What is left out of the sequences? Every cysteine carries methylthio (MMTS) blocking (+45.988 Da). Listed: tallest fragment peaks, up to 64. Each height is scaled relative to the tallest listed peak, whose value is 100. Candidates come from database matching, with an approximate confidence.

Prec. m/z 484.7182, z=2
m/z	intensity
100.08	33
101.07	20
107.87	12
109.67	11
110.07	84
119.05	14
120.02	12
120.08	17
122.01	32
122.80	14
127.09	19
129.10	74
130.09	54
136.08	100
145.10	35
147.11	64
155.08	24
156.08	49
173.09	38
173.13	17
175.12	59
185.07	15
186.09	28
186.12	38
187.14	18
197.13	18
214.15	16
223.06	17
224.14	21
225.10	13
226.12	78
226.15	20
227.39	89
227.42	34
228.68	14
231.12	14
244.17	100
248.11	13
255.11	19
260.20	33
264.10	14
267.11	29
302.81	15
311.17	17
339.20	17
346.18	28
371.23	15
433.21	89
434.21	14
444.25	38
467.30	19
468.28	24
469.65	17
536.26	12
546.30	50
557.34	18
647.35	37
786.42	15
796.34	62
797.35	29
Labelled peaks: 175.12 = y1 +R | 346.18 = y3 +GN | 433.21 = y4 +S | 546.30 = y5 +L | 647.35 = y6 +T | 796.34 = y7 +C | 173.09 = b2 +AT | 155.08 = b2-H2O | 145.10 = a2
Candidates:
- ATCTLSGNR (confident, 99%)
Modified residues: only the fixed ones
Elemental formula: C36H65N13O14S2
Mass error: +0.3 ppm
Bonds covered: 6 of 8
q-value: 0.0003
From protein: Mitochondrial antiviral-signaling protein (MAVS, Q7Z434)
Species: Homo sapiens
Precursor neutral mass: 967.422 Da
Residues the ladder does not order: A1-T2, G7-N8

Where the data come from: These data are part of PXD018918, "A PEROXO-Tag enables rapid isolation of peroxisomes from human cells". Taxonomy: Homo sapiens. The sample: strain: HEK293T; material: whole-cell lysate; extract: none (whole-cell digest); pool: Control-PEROXO and HA-PEROXO cells combined, high pH fractionated. Proteolytic enzyme: trypsin. Instrument for these spectra: Q Exactive HF-X.